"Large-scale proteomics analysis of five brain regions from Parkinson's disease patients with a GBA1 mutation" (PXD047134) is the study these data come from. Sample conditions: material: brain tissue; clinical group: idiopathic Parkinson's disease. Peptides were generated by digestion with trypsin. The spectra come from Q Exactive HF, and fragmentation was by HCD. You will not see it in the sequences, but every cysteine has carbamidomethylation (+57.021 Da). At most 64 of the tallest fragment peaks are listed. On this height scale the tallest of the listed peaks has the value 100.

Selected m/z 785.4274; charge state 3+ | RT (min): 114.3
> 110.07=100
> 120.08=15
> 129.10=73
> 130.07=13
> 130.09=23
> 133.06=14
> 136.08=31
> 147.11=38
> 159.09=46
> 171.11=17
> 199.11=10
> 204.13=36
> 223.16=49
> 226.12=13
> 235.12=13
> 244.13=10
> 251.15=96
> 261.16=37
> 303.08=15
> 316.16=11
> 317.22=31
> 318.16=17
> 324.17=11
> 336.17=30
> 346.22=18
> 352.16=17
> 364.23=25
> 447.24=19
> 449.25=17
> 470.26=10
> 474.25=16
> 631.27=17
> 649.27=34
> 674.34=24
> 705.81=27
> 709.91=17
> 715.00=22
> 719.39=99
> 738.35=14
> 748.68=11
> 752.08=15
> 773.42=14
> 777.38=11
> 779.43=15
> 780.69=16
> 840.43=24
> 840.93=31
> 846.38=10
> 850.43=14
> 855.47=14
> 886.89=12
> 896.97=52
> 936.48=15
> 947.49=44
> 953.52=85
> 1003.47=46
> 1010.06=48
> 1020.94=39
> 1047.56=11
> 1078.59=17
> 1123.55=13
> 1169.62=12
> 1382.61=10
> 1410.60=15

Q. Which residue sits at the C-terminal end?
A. It is lysine (K).

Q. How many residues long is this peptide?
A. A total of 20 residues.

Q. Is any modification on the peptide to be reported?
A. No modification to report.

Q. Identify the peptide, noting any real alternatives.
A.
1. TPHLILSSSSQRPVIYQWNK	almost certain, 99%

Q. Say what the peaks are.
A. {"y1": 147.11, "y2": 261.16, "y3": 447.24, "y5": 738.35, "y8": 1047.56, "y14^2": 840.43, "y15^2": 896.97, "y16^2": 953.52, "y17^2": 1010.06, "y18^2": 1078.59, "y18^3": 719.39, "b2": 199.11, "b3": 336.17, "b4": 449.25, "y1-18": 129.10, "y1-17": 130.09, "y2-17": 244.13, "b3-18": 318.16, "a2": 171.11, "precursor-18^3": 779.43, "internal HLI": 364.23, "imm(H)": 110.07, "imm(Y)": 136.08, "imm(W)": 159.09, "y14^2 iso1": 840.93}